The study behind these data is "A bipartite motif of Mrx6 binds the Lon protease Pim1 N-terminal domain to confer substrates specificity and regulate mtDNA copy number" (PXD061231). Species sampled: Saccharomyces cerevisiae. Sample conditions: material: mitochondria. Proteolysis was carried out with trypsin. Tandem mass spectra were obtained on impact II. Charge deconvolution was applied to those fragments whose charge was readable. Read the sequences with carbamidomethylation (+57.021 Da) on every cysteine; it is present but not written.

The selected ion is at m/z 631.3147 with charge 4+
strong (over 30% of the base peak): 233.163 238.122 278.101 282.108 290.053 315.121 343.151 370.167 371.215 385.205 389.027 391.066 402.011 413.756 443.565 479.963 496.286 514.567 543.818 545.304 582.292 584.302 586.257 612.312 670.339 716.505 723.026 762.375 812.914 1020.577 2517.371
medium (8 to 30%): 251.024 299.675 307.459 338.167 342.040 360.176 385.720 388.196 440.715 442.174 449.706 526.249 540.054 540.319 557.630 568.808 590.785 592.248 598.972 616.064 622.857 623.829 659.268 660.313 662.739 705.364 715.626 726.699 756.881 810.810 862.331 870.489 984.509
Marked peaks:
m/z 870.489: y8
m/z 812.914: y17++
m/z 670.339: y13-NH3++
Proposed peptide: YNIFATTSGGGPTGQAESIMHAIAK, probability 60%
Precursor neutral mass: 2521.230 Da